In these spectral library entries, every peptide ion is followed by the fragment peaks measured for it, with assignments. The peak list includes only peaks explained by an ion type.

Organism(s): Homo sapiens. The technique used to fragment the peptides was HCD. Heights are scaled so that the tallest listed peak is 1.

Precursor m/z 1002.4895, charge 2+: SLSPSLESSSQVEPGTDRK
673.359 / 1.000 <y6>
858.918 / 0.736 <y16^2+>
902.436 / 0.363 <y17^2+>
802.401 / 0.263 <y7>
1290.618 / 0.238 <y12>
303.212 / 0.219 <y2>
1419.661 / 0.173 <y13>
427.217 / 0.150 <PSLE internal>
993.487 / 0.133 <prec-H2O^2+>
201.122 / 0.125 <b2>
1203.596 / 0.122 <y11>
173.127 / 0.120 <a2>
901.468 / 0.114 <y8>
849.918 / 0.098 <y16-H2O^2+>
1116.549 / 0.096 <y10>
514.249 / 0.083 <PSLES internal>
288.155 / 0.079 <b3>
185.091 / 0.078 <SP internal>
1331.631 / 0.074 <b13>
1029.526 / 0.068 <y9>
567.308 / 0.068 <b6-H2O>
714.365 / 0.058 <b7>
601.283 / 0.056 <PSLESS internal>
893.430 / 0.054 <y17-H2O^2+>
696.354 / 0.049 <b7-H2O>
1202.587 / 0.045 <b12>
810.397 / 0.044 <y15^2+>
784.391 / 0.044 <y7-H2O>
472.239 / 0.044 <b5>
655.344 / 0.042 <y6-H2O>
585.323 / 0.039 <b6>
766.877 / 0.039 <y14^2+>
385.205 / 0.039 <b4>
576.308 / 0.038 <y5>
1313.610 / 0.036 <b13-H2O>
243.133 / 0.035 <LE internal>
1716.852 / 0.034 <y16>
367.197 / 0.024 <b4-H2O>
272.122 / 0.023 <SPS internal>
Certainty: 99%

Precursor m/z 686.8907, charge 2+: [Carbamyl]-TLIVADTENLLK
240.134 / 1.000 <b2-H2O>
371.229 / 0.630 <b3>
1002.546 / 0.623 <y9>
258.145 / 0.599 <b2>
903.479 / 0.542 <y8>
147.112 / 0.210 <y1>
832.439 / 0.206 <y7>
470.298 / 0.158 <b4>
129.102 / 0.149 <y1-H2O>
343.233 / 0.130 <a3>
717.412 / 0.120 <y6>
185.165 / 0.117 <IV-CO internal>
130.086 / 0.112 <y1-NH3>
199.180 / 0.111 <LI-CO internal>
487.325 / 0.110 <y4>
260.197 / 0.100 <y2>
145.061 / 0.092 <b1>
1115.619 / 0.092 <y10>
228.135 / 0.051 <NL internal>
886.458 / 0.046 <b8>
985.515 / 0.039 <y9-NH3>
373.282 / 0.035 <y3>
885.461 / 0.032 <y8-H2O>
213.160 / 0.030 <IV internal>
616.362 / 0.028 <y5>
227.175 / 0.027 <LI internal>
Certainty: 99%

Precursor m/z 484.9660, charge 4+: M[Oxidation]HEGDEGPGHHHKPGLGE
127.087 / 1.000 <GP-CO internal>
583.298 / 0.992 <y11^2+>
586.193 / 0.796 <b5>
611.809 / 0.715 <y12^2+>
472.241 / 0.700 <y5>
155.082 / 0.695 <GP internal>
102.056 / 0.593 <immonium E>
110.072 / 0.520 <immonium H>
130.050 / 0.387 <y1-H2O>
285.103 / 0.357 <b2>
148.061 / 0.307 <y1>
737.395 / 0.295 <y7>
389.201 / 0.290 <y11^3+>
600.336 / 0.282 <y6>
534.771 / 0.263 <y10^2+>
522.194 / 0.254 <b5-CH4SO>
205.082 / 0.224 <y2>
187.072 / 0.219 <y2-H2O>
414.145 / 0.208 <b3>
221.104 / 0.188 <b2-CH4SO>
667.326 / 0.182 <y13-H2O^2+>
874.454 / 0.180 <y8>
437.732 / 0.153 <y8^2+>
506.263 / 0.151 <y9^2+>
574.292 / 0.143 <y11-H2O^2+>
715.237 / 0.128 <b6>
408.210 / 0.128 <y12^3+>
602.803 / 0.124 <y12-H2O^2+>
566.260 / 0.122 <PGHHH internal>
694.355 / 0.121 <PGHHHK internal>
292.141 / 0.120 <PGH internal>
350.147 / 0.074 <b3-CH4SO>
358.121 / 0.073 <b6^2+>
429.202 / 0.070 <PGHH internal>
349.163 / 0.068 <GPGH internal>
275.126 / 0.066 <HH internal>
268.166 / 0.064 <PGL internal>
266.162 / 0.062 <HK internal>
Certainty: 99%

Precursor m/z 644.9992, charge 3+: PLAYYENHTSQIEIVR
183.149 / 1.000 <a2>
861.924 / 0.754 <y14^2+>
211.144 / 0.474 <b2>
945.534 / 0.393 <y8>
844.495 / 0.362 <y7>
853.415 / 0.324 <y14-NH3^2+>
282.181 / 0.272 <b3>
826.404 / 0.271 <y13^2+>
744.874 / 0.268 <y12^2+>
918.466 / 0.256 <y15^2+>
136.075 / 0.191 <immonium Y>
852.918 / 0.158 <y14-H2O^2+>
175.119 / 0.135 <y1>
516.313 / 0.128 <y4>
110.071 / 0.126 <immonium H>
1082.594 / 0.126 <y9>
598.821 / 0.114 <y10^2+>
1196.635 / 0.105 <y10>
629.397 / 0.104 <y5>
909.955 / 0.102 <y15-NH3^2+>
817.897 / 0.100 <y13-NH3^2+>
387.270 / 0.097 <y3>
757.454 / 0.092 <y6>
736.366 / 0.085 <y12-NH3^2+>
157.133 / 0.079 <LA-CO internal>
817.399 / 0.076 <y13-H2O^2+>
541.801 / 0.073 <y9^2+>
207.113 / 0.070 <AY-CO internal>
663.342 / 0.069 <y11^2+>
639.324 / 0.066 <prec-NH3^3+>
185.128 / 0.063 <LA internal>
654.837 / 0.062 <y11-H2O^2+ isotope>
735.867 / 0.061 <y12-H2O^2+>
590.311 / 0.061 <y10-NH3^2+>
1325.685 / 0.059 <y11>
654.339 / 0.058 <y11-H2O^2+>
235.107 / 0.053 <AY internal>
533.295 / 0.051 <y9-H2O^2+ isotope>
417.248 / 0.049 <a4>
445.245 / 0.049 <b4>
274.187 / 0.048 <y2>
532.796 / 0.047 <y9-H2O^2+>
494.729 / 0.047 <b8^2+>
398.169 / 0.043 <AYY internal>
851.394 / 0.043 <b7>
293.112 / 0.040 <YE internal>
Certainty: 99%